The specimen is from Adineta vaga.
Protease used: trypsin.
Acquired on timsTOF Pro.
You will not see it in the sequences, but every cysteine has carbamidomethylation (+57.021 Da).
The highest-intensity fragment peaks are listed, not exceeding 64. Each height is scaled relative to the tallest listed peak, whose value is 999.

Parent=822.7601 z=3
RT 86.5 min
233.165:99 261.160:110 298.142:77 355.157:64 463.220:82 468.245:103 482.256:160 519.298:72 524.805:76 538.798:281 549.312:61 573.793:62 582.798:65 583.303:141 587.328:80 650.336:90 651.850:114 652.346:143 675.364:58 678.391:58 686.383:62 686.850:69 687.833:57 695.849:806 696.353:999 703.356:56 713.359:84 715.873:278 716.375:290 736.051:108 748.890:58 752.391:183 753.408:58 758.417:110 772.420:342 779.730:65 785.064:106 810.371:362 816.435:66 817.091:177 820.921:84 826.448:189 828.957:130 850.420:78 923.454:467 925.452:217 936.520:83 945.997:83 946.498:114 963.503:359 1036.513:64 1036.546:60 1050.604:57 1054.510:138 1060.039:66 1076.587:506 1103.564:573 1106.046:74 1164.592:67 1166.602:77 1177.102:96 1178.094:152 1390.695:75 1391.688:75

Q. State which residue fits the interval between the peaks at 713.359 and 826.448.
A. The peaks are 113.089 apart, matching leucine or isoleucine (L/I) with residue mass 113.084.

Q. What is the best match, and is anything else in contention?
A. IFSDLHIHIPEQLICMCVLK
Certainty: 99%

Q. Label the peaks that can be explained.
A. 233.165 = a2, 261.160 = b2, 463.220 = b4, 468.245 = internal IPEQ, 482.256 = b8++, 519.298 = y4, 538.798 = b9++, 582.798 = y9++, 587.328 = b10++, 650.336 = y5, 651.850 = b11++, 652.346 = b11++ iso1, 686.850 = y11-H2O++, 695.849 = y11++, 696.353 = y11++ iso1, 713.359 = b6, 715.873 = b12++, 716.375 = b12++ iso1, 752.391 = y12++, 772.420 = b13++, 785.064 = y19+++, 810.371 = y6, 817.091 = p-NH3+++, 820.921 = y13++, 826.448 = b7, 828.957 = b14++, 923.454 = y7, 945.997 = y15++, 946.498 = y15++ iso1, 963.503 = b8, 1036.546 = y8, 1054.510 = b17++, 1060.039 = y17++, 1076.587 = b9, 1103.564 = y18++, 1164.592 = y9, 1177.102 = y19++, 1390.695 = y11, 1391.688 = y11 iso1